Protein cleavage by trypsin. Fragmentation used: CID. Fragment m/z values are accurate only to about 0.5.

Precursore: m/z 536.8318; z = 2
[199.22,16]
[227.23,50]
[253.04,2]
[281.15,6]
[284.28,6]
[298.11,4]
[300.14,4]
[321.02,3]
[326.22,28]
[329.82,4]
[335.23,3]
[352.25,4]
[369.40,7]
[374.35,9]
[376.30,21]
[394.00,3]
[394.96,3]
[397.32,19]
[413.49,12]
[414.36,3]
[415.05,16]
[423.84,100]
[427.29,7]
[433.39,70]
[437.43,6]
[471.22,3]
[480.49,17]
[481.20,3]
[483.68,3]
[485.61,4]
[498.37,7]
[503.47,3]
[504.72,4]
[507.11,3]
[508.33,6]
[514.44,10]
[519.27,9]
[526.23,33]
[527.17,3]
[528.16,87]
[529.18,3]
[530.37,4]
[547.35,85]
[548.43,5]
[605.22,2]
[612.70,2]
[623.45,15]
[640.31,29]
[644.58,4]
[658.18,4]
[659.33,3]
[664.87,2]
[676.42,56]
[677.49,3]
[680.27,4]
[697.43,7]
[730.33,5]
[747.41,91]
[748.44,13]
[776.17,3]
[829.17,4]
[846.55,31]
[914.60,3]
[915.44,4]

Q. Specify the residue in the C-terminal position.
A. K, lysine.

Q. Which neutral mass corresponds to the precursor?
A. 1071.649 Da, from (m/z − 1.00728) × 2.

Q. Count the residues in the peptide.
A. It has 8 residues.

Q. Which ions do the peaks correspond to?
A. 376.30 [y1 +K(tmt)] | 433.39 [y2 +G] | 547.35 [y3 +N] | 676.42 [y4 +E] | 747.41 [y5 +A] | 374.35 [y5(2+)] | 846.55 [y6 +V] | 423.84 [y6(2+)] | 480.49 [y7(2+) +L] | 227.23 [b2 +IL] | 326.22 [b3 +V] | 397.32 [b4 +A] | 526.23 [b5 +E] | 640.31 [b6 +N] | 697.43 [b7 +G] | 530.37 [y3-17] | 508.33 [b5-18] | 623.45 [b6-17] | 199.22 [a2] | 498.37 [a5] | 528.16 [prec-18(2+)] | 527.17 [b5 iso1] | 548.43 [y3 iso1] | 677.49 [y4 iso1] | 748.44 [y5 iso1]

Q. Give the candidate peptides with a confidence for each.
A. ILVAENGK(tmt)
Confidence: 99%
Competing matches: none

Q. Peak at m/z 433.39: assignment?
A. You are looking at y2 at m/z 433.39, which corresponds to the last 2 residues (GK), charge 1+.

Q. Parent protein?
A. Cyclin-D1-binding protein 1 (Ccndbp1, Q3TVC7, Mus musculus), residues 256 to 263.

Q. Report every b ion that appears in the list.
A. b2, b3, b4, b5, b6 and b7.